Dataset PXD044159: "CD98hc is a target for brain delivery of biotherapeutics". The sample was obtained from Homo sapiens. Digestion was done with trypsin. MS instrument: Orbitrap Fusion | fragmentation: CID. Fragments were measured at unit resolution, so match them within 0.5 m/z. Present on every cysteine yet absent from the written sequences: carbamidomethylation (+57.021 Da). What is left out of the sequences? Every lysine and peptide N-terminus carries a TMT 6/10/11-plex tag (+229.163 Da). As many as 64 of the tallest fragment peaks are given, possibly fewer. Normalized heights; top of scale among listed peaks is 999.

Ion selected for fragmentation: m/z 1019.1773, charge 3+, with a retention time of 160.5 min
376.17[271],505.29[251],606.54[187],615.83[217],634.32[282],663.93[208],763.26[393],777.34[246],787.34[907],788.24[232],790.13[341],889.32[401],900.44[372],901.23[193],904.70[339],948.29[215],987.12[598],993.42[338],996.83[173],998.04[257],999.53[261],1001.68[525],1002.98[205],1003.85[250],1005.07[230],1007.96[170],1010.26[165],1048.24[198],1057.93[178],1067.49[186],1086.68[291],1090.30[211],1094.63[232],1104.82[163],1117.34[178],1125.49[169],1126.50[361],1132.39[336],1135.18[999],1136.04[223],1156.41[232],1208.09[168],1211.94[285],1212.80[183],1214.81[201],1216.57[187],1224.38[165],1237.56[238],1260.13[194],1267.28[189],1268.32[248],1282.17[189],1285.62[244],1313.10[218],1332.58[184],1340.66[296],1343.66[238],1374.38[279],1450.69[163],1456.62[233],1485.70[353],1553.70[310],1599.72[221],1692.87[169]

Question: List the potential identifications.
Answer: ALGSNDPMQSILNSLEQQHEEEK
Confidence: high, 90%

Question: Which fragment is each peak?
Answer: y1 = 376.17, y2 = 505.29, y3 = 634.32, y4 = 763.26, b6 = 787.34, b6 isotope = 788.24, y5 = 900.44, y16^2+ = 1086.68, b9-H2O = 1125.49, y17^2+ = 1135.18, y7 = 1156.41, b20^2+ = 1211.94, b21-H2O^2+ = 1267.28, y8 = 1285.62, b22^2+ = 1340.66, b11 = 1343.66, b12 = 1456.62, y10 = 1485.70, y11 = 1599.72

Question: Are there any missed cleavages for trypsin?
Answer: No missed cleavages.